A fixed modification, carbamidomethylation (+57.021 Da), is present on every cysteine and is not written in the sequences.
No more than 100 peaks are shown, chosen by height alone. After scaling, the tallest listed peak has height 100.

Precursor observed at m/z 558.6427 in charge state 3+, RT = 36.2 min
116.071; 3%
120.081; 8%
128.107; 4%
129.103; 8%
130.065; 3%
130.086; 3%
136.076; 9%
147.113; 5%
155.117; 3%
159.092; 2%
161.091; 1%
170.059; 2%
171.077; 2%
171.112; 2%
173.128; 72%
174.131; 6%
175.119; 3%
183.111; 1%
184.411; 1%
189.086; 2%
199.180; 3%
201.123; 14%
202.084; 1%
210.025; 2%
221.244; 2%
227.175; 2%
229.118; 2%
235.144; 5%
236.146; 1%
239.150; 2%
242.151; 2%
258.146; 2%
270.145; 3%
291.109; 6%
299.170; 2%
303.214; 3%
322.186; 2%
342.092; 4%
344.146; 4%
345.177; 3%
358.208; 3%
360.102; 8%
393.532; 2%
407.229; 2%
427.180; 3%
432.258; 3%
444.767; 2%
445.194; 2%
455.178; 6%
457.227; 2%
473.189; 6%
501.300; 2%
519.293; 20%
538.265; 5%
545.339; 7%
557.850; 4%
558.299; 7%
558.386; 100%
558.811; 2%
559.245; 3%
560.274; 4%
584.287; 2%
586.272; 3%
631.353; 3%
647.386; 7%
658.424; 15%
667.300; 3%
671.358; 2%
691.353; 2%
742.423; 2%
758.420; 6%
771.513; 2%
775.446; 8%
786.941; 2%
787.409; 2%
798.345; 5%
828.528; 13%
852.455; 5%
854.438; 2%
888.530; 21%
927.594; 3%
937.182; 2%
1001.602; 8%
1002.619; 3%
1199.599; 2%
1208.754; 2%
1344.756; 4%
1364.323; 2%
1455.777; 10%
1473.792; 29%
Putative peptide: TVEDDLLLQKPFQK
Match confidence: 99%
PTMs: none
Formula: C76H124N18O24
Precursor mass error: +1.6 ppm
Measured neutral mass: 1672.906 Da
Residues whose order the peaks leave open: D5-L6, P11-Q13
Ions assigned: y1 at 147.113; y4 at 519.293; y5 at 647.386; y6 at 775.446; y7 at 888.530; y7++ at 444.767; y8 at 1001.602; y11 at 1344.756; y12 at 1473.792; y13++ at 786.941; b2 at 201.123; b4 at 445.194; y1-H2O at 129.103; y1-NH3 at 130.086; y2-NH3 at 258.146; y6-NH3 at 758.420; y12-H2O at 1455.777; b2-H2O at 183.111; b4-H2O at 427.180; a2 at 173.128; internal-LL-CO at 199.180; internal-LL at 227.175; internal-VE at 229.118; internal-LQ at 242.151; internal-EDD-H2O at 342.092; internal-VED at 344.146; internal-EDD at 360.102; internal-DDLL at 457.227; internal-EDDL at 473.189; F immonium at 120.081; a2 isotope at 174.131
Likely co-fragmented peptide: STVGIILVTGR, 2+, precursor 558.34. Ions: y1 at 175.119; b2 at 189.086; b4 at 345.177; y4 at 432.258; y5 at 545.339; y6 at 658.424; y7 at 771.513; y8 at 828.528; y9 at 927.594

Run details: Digestion of the proteins employed trypsin. Instrument: Q Exactive Plus.